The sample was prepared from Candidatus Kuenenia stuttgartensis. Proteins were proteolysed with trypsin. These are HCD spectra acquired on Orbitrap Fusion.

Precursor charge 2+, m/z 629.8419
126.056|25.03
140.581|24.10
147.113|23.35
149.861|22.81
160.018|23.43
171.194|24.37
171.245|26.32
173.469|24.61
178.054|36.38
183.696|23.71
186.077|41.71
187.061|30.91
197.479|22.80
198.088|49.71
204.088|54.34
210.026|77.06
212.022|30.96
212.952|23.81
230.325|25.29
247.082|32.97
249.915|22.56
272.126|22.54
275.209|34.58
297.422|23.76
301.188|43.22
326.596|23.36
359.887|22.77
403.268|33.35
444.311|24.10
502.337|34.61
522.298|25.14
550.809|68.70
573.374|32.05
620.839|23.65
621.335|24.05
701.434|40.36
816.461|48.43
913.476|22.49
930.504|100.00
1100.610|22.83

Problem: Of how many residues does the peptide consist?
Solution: 12 residues in total.

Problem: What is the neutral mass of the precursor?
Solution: 1257.669 Da = 2 × (m/z − 1.00728).

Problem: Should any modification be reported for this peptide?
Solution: No modification to report.

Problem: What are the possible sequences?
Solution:
* GTGLNDQAVQKK - confident, 99%

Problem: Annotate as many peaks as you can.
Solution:
m/z 147.113: y1+
m/z 198.088: b3-H2O+
m/z 275.209: y2+
m/z 403.268: y3+
m/z 502.337: y4+
m/z 522.298: y9++
m/z 550.809: y10++
m/z 573.374: y5+
m/z 620.839: parent-H2O++
m/z 621.335: parent-NH3++
m/z 701.434: y6+
m/z 816.461: y7+
m/z 913.476: y8-NH3+
m/z 930.504: y8+
m/z 1100.610: y10+

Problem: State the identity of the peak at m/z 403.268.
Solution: The signal at m/z 403.268 corresponds to y3+, namely the last 3 residues (QKK), charge 1+.

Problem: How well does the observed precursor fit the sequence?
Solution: The calculated m/z comes out at 629.8411, for an error of +1.2 ppm.

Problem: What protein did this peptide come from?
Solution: Nicotinate-nucleotide--dimethylbenzimidazole phosphoribosyltransferase (cobT, A0A2C9CHM9, Kuenenia stuttgartiensis), residues 210 to 221.